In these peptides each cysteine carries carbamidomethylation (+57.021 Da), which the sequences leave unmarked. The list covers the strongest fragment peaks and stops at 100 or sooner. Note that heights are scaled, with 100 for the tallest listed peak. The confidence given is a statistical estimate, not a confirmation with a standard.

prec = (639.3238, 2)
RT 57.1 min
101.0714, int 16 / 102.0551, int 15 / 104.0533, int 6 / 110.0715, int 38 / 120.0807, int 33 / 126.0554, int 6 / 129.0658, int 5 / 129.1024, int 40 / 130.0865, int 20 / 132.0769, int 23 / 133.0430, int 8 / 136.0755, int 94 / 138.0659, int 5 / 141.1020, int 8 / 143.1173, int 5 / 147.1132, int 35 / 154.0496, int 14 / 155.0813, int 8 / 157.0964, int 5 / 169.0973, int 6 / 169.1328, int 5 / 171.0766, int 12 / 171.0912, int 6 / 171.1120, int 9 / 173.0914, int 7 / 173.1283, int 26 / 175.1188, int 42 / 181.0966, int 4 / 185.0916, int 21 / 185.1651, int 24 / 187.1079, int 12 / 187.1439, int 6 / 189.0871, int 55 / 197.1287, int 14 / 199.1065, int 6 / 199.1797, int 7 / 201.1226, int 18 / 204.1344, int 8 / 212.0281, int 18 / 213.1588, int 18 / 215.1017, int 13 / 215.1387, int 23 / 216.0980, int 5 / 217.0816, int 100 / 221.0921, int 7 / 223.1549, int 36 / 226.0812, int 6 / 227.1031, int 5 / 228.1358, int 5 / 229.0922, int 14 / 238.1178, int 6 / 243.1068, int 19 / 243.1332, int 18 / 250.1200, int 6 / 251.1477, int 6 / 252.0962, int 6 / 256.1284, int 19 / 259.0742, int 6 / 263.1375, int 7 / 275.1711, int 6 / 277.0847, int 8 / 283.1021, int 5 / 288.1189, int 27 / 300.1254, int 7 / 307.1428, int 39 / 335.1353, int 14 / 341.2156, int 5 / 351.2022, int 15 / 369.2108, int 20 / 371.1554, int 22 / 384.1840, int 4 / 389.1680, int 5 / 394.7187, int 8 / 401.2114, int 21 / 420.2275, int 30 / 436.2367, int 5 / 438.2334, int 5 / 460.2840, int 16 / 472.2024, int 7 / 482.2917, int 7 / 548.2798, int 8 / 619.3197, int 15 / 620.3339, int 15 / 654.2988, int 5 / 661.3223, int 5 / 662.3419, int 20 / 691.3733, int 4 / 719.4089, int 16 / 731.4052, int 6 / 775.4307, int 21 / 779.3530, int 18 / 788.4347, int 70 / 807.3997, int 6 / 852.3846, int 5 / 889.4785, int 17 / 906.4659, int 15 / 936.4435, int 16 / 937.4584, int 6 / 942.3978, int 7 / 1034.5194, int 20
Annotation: y(1) (147.1132), y(2) (307.1428), y(3) (420.2275), y(5) (620.3339), y(6) (691.3733), y(7) (788.4347), y(7)^2 (394.7187), y(8) (889.4785), b(2) (217.0816), b(3) (288.1189), b(4) (389.1680), y(1)-H2O (129.1024), y(1)-NH3 (130.0865), y(8)-H2O^2 (436.2367), b(4)-H2O (371.1554), b(5)-H2O (472.2024), a(2) (189.0871), int PAS-H2O (238.1178), int PAS (256.1284), int PASI (369.2108), int PASII (482.2917), immonium E (102.0551), immonium C(cam) (133.0430)
Plausible peptides:
  SEATTPASIICK - secure, 99%
Mods: only the fixed ones
Molecular formula: C53H92N14O20S
Error: -0.2 ppm
Matched intensity: 36%
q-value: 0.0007
Neutral mass: 1276.633 Da
Stretches of unproven order: S1-E2, S8-I9

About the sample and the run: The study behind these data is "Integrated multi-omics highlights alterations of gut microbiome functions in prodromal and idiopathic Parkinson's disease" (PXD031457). Experimental condition: organism: human gut metagenome; material: feces. Protease: trypsin. The instrument in this experiment was Q Exactive HF.